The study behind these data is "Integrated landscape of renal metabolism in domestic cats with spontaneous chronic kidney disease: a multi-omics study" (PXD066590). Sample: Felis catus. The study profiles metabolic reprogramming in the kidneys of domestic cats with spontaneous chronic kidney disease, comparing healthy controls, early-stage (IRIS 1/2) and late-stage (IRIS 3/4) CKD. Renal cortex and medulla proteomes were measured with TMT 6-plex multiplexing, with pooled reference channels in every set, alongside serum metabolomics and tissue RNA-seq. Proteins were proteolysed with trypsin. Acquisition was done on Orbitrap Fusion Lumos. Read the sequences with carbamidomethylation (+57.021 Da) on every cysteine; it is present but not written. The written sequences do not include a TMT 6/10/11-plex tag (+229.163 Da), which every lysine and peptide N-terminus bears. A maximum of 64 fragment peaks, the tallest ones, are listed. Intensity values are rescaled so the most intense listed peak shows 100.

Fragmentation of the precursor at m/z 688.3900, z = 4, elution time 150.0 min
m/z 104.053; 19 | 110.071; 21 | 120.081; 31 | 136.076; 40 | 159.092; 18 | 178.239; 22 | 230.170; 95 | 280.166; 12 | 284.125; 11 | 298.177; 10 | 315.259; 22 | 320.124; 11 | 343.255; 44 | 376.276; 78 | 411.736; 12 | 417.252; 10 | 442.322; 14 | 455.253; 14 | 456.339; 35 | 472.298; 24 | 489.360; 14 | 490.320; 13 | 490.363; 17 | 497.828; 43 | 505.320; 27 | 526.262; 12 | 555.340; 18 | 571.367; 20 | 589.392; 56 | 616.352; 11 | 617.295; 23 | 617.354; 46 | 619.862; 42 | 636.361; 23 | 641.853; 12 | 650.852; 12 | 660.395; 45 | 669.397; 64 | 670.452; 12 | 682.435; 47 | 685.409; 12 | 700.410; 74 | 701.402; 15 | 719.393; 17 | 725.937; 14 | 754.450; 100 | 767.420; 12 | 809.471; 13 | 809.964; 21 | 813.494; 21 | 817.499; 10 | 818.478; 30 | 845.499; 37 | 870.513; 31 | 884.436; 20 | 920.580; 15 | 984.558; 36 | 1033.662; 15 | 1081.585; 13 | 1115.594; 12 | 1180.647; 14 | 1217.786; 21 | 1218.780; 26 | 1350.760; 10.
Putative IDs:
1. LEVELGNMQGLVEDFKNK: 99%
Modified residues: only the fixed ones; Calculated monoisotopic mass: 2749.5293 Da; Error: +0.6 ppm; Intensity explained: 55%; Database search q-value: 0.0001; Protein: Keratin, type II cytoskeletal 8 (KRT8, A0ABI8AMH6); Protein's organism: Felis catus
Peak identities: 104.053 -> M immonium | 120.081 -> F immonium | 230.170 -> whole tag | 315.259 -> a1 | 343.255 -> b1 | 376.276 -> y1 | 472.298 -> b2 | 490.320 -> y2 | 497.828 -> y4++ | 555.340 -> y5++ | 571.367 -> b3 | 619.862 -> y6++ | 660.395 -> y7-H2O++ | 669.397 -> y7++ | 700.410 -> b4 | 725.937 -> y8++ | 754.450 -> y9++ | 809.471 -> y10-H2O++ | 809.964 -> y10-NH3++ | 813.494 -> b5 | 818.478 -> y10++ | 870.513 -> b6 | 984.558 -> b7 | 1081.585 -> y15-H2O++ | 1115.594 -> b8